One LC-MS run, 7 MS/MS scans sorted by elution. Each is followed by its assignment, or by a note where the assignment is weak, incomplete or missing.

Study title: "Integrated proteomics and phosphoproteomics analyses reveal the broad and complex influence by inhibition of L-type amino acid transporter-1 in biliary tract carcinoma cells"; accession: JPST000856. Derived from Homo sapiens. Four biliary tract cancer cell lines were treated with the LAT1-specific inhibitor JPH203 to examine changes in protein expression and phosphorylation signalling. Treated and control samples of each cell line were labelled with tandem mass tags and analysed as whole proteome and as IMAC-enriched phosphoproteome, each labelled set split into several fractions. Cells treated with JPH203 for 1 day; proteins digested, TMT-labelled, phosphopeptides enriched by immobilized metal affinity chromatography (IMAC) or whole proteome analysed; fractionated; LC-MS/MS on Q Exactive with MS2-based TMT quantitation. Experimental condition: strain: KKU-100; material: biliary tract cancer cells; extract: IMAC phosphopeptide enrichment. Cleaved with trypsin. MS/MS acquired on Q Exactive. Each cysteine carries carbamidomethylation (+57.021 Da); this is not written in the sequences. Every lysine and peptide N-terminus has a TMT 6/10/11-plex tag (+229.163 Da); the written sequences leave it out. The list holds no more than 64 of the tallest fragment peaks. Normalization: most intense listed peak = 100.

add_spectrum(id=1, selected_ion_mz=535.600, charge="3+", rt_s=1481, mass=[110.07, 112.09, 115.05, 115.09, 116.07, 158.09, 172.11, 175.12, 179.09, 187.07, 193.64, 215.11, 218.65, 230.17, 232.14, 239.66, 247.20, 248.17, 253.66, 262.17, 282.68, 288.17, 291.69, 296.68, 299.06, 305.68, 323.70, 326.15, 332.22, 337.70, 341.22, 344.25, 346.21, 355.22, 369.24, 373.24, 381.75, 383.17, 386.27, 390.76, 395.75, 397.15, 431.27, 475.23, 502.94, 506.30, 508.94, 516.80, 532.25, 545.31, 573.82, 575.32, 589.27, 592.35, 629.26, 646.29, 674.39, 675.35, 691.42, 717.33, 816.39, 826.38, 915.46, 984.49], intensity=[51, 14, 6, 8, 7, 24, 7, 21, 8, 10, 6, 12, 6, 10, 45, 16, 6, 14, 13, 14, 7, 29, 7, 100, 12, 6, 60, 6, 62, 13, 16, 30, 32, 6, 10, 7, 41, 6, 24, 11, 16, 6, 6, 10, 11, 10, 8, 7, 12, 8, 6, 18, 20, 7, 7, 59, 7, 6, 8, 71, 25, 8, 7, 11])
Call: RHS[Phospho]VVAGGGGGEGR
How sure: 0.99
Mods: phosphorylation on S3
Formula: C59[13C]4H107N23[15N]O23P
Intensity explained: 60%
From protein: La-related protein 1 (LARP1, Q6PKG0)
Ions assigned: 296.68: b3-H3PO4 2+; 717.33: y9; 646.29: y8; 110.07: H immonium; 232.14: y2; 346.21: b4-H3PO4 2+; 816.39: y10; 386.27: b1; 158.09: y1-NH3; 175.12: y1; 589.27: y7; 395.75: b5-H3PO4 2+; 112.09: R-NH3 immonium; 262.17: b2 2+; 253.66: b2-NH3 2+; 215.11: y2-NH3; 532.25: y6; 984.49: y12-H3PO4; 502.94: parent-H3PO4 3+; 475.23: y5; 187.07: GE internal; 230.17: tag ion; 506.30: b2-NH3; 545.31: b10-H3PO4 2+; 691.42: b4-H3PO4; 516.80: b9-H3PO4 2+; 592.35: b3-H3PO4; 629.26: y8-NH3; 915.46: y11; 573.82: b11-H3PO4 2+; 193.64: b1 2+; 431.27: b6-H3PO4 2+; 115.05: GG internal

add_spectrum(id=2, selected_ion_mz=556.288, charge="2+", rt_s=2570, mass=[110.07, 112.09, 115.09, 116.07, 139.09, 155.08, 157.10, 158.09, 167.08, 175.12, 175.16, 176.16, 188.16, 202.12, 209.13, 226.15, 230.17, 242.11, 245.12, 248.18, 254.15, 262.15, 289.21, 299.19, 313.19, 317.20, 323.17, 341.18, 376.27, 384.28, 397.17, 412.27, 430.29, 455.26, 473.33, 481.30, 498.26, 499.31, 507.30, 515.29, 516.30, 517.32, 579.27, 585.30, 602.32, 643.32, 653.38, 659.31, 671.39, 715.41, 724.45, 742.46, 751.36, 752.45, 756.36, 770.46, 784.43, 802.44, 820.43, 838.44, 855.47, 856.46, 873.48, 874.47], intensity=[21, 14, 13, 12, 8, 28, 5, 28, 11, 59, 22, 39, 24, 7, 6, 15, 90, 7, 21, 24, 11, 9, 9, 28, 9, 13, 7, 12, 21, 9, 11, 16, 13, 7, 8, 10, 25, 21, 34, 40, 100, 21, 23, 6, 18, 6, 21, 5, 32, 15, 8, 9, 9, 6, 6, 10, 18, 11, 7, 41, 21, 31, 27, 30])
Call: S[Phospho]LSPGVSR
How sure: 0.98
Mods: phosphorylation on S1
Formula: C41[13C]4H80N12[15N]O17P
Intensity explained: 40%
From protein: Apoptotic chromatin condensation inducer in the nucleus (ACIN1, Q9UKV3)
Ions assigned: 230.17: tag ion; 175.12: y1; 515.29: y5; 507.30: parent-H3PO4 2+; 158.09: y1-NH3; 498.26: y5-NH3; 579.27: b3-H2O; 499.31: b3-H3PO4; 245.12: y2-NH3; 653.38: b5-H3PO4; 602.32: y6; 412.27: b2-H3PO4; 715.41: y7; 112.09: R-NH3 immonium; 341.18: SPGV internal; 254.15: PGV internal; 397.17: b1; 751.36: b5; 262.15: y2; 242.11: SPG internal; 752.45: b6-H3PO4; 585.30: y6-NH3

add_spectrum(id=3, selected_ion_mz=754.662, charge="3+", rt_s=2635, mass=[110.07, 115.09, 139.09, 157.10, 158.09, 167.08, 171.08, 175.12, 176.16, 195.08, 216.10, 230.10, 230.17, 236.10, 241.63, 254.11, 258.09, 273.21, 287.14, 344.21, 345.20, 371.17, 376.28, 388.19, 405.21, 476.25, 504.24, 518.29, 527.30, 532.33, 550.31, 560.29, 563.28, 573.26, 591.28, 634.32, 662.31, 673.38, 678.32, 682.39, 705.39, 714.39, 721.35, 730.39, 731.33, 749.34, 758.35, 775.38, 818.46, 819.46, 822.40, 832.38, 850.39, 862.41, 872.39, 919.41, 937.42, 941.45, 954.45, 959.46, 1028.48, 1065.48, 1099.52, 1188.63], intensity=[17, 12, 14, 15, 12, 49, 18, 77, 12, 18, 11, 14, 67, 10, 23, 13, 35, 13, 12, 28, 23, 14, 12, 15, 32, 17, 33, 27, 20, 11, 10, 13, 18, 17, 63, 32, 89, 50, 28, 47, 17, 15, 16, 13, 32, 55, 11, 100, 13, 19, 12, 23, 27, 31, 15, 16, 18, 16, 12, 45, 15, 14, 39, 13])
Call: NCSASTSQAS[Phospho]PSPCITER
How sure: 0.99
Mods: phosphorylation on S10
Formula: C83[13C]4H146N26[15N]O37PS2
Intensity explained: 68%
From protein: Isoform 7 of ADP-ribosylation factor-like protein 6-interacting protein 4 (ARL6IP4, Q66PJ3-7)
Ions assigned: 775.38: y6; 662.31: b4; 175.12: y1; 230.17: tag ion; 591.28: b3; 749.34: b5; 959.46: y8; 1099.52: y10-H3PO4; 258.09: PC internal; 504.24: b2; 405.21: y3; 634.32: a4; 731.33: b5-H2O; 862.41: y7; 678.32: y5; 344.21: b1; 850.39: b6; 518.29: y4; 832.38: b6-H2O; 563.28: a3; 937.42: b7; 573.26: b3-H2O; 476.25: a2; 721.35: a5; 919.41: b7-H2O; 941.45: y8-H2O; 388.19: y6 2+; 1028.48: y9-H3PO4; 371.17: PCI internal; 1065.48: b8; 230.10: PC-CO internal; 287.14: y2-NH3; 158.09: y1-NH3; 822.40: a6; 758.35: y6-NH3; 216.10: SQ internal

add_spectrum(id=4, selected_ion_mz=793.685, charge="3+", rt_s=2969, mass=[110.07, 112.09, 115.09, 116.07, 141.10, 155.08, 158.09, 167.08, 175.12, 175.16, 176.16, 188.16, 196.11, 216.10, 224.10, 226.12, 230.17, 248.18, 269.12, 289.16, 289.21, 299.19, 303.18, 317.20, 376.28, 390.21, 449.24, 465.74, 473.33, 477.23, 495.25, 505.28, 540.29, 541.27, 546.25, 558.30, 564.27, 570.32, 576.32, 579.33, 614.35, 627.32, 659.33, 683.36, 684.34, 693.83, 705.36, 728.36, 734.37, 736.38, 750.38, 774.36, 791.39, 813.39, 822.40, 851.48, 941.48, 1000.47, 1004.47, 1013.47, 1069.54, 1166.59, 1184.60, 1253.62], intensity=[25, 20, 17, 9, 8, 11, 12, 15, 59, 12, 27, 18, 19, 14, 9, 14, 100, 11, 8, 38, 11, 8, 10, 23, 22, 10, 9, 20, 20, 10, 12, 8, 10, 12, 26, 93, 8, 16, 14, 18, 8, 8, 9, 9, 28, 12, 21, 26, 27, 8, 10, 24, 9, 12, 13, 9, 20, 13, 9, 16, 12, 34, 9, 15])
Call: SCS[Phospho]IDRSPGAGSLGS[Phospho]PASQR
How sure: 0.98
Mods: phosphorylation on S3 and phosphorylation on S15
Formula: C86[13C]4H154N29[15N]O39P2S
Intensity explained: 56%
From protein: LIM domain kinase 1 (LIMK1, P53667)
Ions assigned: 230.17: tag ion; 558.30: y5; 175.12: y1; 1166.59: y13-H3PO4; 684.34: y7-H3PO4; 546.25: b3-H3PO4; 774.36: b5-H3PO4; 317.20: b1; 705.36: y15-H3PO4 2+; 941.48: y10-H3PO4; 112.09: R-NH3 immonium; 465.74: b6-H3PO4 2+; 1253.62: y14-H3PO4; 226.12: PGA internal; 216.10: SQ internal; 1069.54: y12-H3PO4; 158.09: y1-NH3; 693.83: b12-H3PO4 2+; 541.27: y5-NH3; 155.08: PG internal; 289.21: a1; 390.21: y3; 303.18: y2; 540.29: y5-H2O; 750.38: b13-H3PO4 2+; 477.23: b2; 449.24: a2; 659.33: b4-H3PO4; 627.32: y6-H3PO4

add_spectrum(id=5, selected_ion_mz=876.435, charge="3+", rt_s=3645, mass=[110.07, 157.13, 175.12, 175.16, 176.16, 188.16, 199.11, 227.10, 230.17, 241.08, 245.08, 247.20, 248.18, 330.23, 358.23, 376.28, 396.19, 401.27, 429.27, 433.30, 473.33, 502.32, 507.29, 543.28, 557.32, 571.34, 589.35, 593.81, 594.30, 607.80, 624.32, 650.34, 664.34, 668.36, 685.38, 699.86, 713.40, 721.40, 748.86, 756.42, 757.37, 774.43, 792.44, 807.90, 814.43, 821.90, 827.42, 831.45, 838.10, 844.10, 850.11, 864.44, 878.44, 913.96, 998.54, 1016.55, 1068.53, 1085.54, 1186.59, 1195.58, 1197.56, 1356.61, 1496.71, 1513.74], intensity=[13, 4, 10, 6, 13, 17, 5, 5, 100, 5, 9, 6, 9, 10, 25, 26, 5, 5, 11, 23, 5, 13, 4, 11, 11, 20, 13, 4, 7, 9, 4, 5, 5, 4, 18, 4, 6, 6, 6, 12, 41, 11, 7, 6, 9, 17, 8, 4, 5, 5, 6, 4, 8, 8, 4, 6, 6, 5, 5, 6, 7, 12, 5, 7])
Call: QAQQERDELADEIANSS[Phospho]GK
How sure: 0.80
Not ruled out: QAQQERDELADEIANS[Phospho]SGK - 0.10
Positional isomers that this scan does not fully resolve.
From protein: Myosin-9 (MYH9, P35579)
Ions assigned, assuming the first: 230.17: tag ion; 757.37: b11 2+; 376.28: y1; 358.23: b1; 433.30: y2; 685.38: b4; 821.90: b12 2+; 502.32: y3-H3PO4; 589.35: y4-H3PO4; 429.27: b2; 543.28: b7 2+; 557.32: b3; 774.43: y6-H3PO4; 330.23: a1; 814.43: b5; 245.08: DE internal; 607.80: b8 2+; 878.44: b13 2+; 913.96: b14 2+; 1197.56: b8-NH3; 1513.74: b11; 1016.55: y8-H3PO4; 748.86: b11-NH3 2+; 1068.53: b7-NH3; 401.27: a2; 1496.71: b11-NH3; 664.34: b9 2+; 1085.54: b7; 668.36: b4-NH3; 699.86: b10 2+

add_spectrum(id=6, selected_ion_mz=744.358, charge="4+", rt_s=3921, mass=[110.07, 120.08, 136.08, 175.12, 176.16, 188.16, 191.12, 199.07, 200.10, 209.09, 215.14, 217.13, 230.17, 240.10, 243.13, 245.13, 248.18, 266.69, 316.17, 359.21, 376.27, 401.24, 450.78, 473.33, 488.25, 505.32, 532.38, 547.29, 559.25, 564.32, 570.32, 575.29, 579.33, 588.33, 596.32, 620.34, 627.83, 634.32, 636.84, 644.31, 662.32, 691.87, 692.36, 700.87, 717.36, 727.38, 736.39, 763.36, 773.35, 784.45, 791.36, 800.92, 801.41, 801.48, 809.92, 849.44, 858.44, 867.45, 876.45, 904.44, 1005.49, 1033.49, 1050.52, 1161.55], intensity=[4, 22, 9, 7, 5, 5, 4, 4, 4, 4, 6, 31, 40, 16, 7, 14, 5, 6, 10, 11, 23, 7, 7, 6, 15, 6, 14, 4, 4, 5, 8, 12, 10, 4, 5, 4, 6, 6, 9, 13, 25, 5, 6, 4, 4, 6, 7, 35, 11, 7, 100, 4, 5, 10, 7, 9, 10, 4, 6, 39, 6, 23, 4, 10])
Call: EESSELEQPFAQDT[Phospho]SSVGPDRK
How sure: 0.40
Not ruled out: EESSELEQPFAQDTS[Phospho]SVGPDRK - 0.30; EESSELEQPFAQDTSS[Phospho]VGPDRK - 0.25
Positional isomers that this scan does not fully resolve.
Ions assigned, assuming the first: 791.36: b5; 230.17: tag ion; 904.44: b6; 763.36: a5; 217.13: PF-CO internal; 662.32: b4; 376.27: y1; 1033.49: b7; 120.08: F immonium; 488.25: b2; 245.13: PF internal; 532.38: y2; 644.31: b4-H2O; 575.29: b3; 773.35: b5-H2O; 359.21: b1; 579.33: y9-H3PO4 2+; 1161.55: b8; 858.44: y14-H3PO4 2+; 316.17: PFA internal; 801.48: y5; 636.84: y10-H3PO4 2+; 809.92: y13-H3PO4 2+; 401.24: y5 2+; 450.78: y6 2+; 736.39: y12-H3PO4 2+; 784.45: y5-NH3; 243.13: EL internal; 266.69: y2 2+; 634.32: a4; 1005.49: a7; 876.45: a6; 215.14: EL-CO internal; 700.87: y11-H3PO4 2+; 559.25: PFAQD internal; 547.29: a3; 200.10: AQ internal

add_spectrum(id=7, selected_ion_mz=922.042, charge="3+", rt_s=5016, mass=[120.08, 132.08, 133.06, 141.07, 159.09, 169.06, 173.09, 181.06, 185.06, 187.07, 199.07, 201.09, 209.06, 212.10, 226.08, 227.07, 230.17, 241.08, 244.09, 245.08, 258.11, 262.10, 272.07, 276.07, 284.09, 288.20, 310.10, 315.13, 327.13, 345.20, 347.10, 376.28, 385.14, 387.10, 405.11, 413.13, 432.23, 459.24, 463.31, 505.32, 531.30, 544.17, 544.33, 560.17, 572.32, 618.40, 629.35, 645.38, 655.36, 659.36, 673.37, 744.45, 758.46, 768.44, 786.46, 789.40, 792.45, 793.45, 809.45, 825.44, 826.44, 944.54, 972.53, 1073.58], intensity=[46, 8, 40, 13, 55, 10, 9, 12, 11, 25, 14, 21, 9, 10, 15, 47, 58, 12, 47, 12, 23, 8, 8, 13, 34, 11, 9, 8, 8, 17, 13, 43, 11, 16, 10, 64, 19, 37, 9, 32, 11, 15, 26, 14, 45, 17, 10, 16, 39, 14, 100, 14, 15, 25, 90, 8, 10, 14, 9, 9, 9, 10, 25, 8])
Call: DNLTLWTS[Phospho]DSAGEECDAAEGAEN
How sure: 0.50
Not ruled out: DNLTLWTSDS[Phospho]AGEECDAAEGAEN - 0.35; DNLTLWT[Phospho]SDSAGEECDAAEGAEN - 0.05
Positional isomers that this scan does not fully resolve.
From protein: 14-3-3 protein theta (YWHAQ, P27348)
Ions assigned, assuming the first: 673.37: b4; 786.46: b5; 230.17: tag ion; 159.09: W immonium; 244.09: y2-H2O; 572.32: b3; 133.06: y1; 655.36: b4-H2O; 459.24: b2; 544.33: a3; 768.44: b5-H2O; 972.53: b6; 187.07: GE internal; 258.11: AGE internal; 201.09: AE internal; 345.20: b1; 387.10: ECD-H2O internal; 645.38: a4; 758.46: a5; 347.10: CDA internal; 276.07: CD internal; 245.08: y2-NH3; 944.54: a6; 405.11: ECD internal; 169.06: GE-H2O internal; 173.09: AE-CO internal; 262.10: y2; 315.13: y3-H2O; 1073.58: b7